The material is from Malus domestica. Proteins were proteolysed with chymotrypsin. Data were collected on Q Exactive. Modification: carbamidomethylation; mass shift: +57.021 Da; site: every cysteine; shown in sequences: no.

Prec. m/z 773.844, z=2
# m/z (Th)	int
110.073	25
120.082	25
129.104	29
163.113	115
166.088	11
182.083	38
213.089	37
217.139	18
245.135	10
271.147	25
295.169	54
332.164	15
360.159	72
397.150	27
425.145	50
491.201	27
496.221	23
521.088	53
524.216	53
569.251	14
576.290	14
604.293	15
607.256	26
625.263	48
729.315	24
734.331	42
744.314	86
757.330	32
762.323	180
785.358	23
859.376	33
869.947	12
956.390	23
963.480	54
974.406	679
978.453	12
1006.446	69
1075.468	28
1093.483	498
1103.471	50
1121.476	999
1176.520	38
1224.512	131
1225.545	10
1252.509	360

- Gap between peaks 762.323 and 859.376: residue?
  The interval measures 97.053 and matches proline (P), residue mass 97.053.

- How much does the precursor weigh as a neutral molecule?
  1545.673 Da [(m/z − 1.00728) × 2].

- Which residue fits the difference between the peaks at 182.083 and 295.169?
  Taking the difference yields 113.086, in agreement with leucine or isoleucine (L/I), residue mass 113.084.

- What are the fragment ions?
  imm(H) (110.07); imm(F) (120.08); y1 (182.08); internal PD (213.09); internal ML-CO (217.14); internal ML (245.14); y2 (295.17); internal PDF (360.16); a4 (397.15); b4 (425.15); internal PDFM (491.20); a5 (496.22); b5 (524.22); b6-H2O (607.26); b6 (625.26); a7 (734.33); b7-H2O (744.31); b7 (762.32); y6 (785.36); b8 (859.38); b9-H2O (956.39); b9 (974.41); a10 (1093.48); b10-H2O (1103.47); b10 (1121.48); b11 (1252.51)

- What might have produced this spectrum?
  {"N[Deamidated]GDHVTHPDFMLY": "98%"}

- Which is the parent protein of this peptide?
  Glutathione S-transferase class-mu 26 kDa isozyme (P08515, Schistosoma japonicum), residues 144 to 156.

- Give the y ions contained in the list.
  y1, y2 and y6.

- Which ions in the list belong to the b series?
  b4, b5, b6, b7, b8, b9, b10 and b11.

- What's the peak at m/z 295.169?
  Assignment for m/z 295.169: y2, i.e. the last 2 residues (LY), charge 1+.